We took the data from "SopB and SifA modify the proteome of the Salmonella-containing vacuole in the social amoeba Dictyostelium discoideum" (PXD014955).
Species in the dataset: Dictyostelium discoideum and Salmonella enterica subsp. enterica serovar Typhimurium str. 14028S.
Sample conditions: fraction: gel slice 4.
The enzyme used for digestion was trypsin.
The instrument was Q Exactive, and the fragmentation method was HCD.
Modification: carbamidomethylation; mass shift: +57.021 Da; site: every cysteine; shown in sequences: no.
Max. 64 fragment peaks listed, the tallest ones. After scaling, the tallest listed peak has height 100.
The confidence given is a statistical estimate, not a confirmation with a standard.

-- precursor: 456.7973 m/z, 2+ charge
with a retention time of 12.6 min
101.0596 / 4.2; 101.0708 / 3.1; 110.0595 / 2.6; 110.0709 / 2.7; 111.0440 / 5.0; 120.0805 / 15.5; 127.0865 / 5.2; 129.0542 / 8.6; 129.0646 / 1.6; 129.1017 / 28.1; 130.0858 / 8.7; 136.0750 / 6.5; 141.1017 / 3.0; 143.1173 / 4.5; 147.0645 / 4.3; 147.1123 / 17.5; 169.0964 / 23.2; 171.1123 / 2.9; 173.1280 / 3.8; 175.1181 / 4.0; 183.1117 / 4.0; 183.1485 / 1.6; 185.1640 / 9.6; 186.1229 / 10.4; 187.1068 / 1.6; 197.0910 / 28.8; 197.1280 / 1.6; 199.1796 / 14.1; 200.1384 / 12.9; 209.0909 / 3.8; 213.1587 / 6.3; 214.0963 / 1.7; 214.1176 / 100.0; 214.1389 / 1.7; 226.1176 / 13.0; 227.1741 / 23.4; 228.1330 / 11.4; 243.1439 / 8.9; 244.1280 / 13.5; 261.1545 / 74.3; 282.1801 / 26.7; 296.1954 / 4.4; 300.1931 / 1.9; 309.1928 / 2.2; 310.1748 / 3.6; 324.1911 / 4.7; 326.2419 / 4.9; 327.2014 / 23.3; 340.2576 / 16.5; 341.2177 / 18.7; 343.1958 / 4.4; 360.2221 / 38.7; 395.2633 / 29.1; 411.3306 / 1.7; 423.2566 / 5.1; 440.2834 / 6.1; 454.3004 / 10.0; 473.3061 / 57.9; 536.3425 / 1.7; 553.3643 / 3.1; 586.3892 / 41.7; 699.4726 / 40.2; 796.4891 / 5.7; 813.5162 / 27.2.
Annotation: 129.1017: y1-H2O | 130.0858: y1-NH3 | 147.1123: y1 | 185.1640: int(LV-CO) | 186.1229: a2 | 197.0910: b2-NH3 | 199.1796: int(LL-CO) | 200.1384: int(NL-CO) | 213.1587: int(LV) | 214.1176: b2 | 227.1741: int(LL) | 228.1330: int(NL) | 243.1439: y2-H2O | 244.1280: y2-NH3 | 261.1545: y2 | 309.1928: b3-H2O | 310.1748: b3-NH3 | 326.2419: int(LLV) | 327.2014: b3 | 340.2576: int(LLL) | 341.2177: int(NLL) | 343.1958: y3-NH3 | 360.2221: y3 | 423.2566: b4-NH3 | 440.2834: b4 | 454.3004: int(NLLL) | 473.3061: y4 | 536.3425: b5-NH3 | 553.3643: b5 | 586.3892: y5 | 699.4726: y6 | 796.4891: y7-NH3 | 813.5162: y7
Ranking: {"VNLLLVNK": "confident, 99%"}
Modified residues: none | Elemental formula: C42H77N11O11 | Calculated mass: 911.5804 Da | Precursor error: -0.4 ppm | Matched intensity: 77% | Backbone bonds with an ion: 7 of 7 | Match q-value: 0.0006 | Protein: Unclassified GTPase (DDB_G0294292, Q54AQ0) | Protein positions: 211-218 | Organism: Dictyostelium discoideum | Order taken from the database: none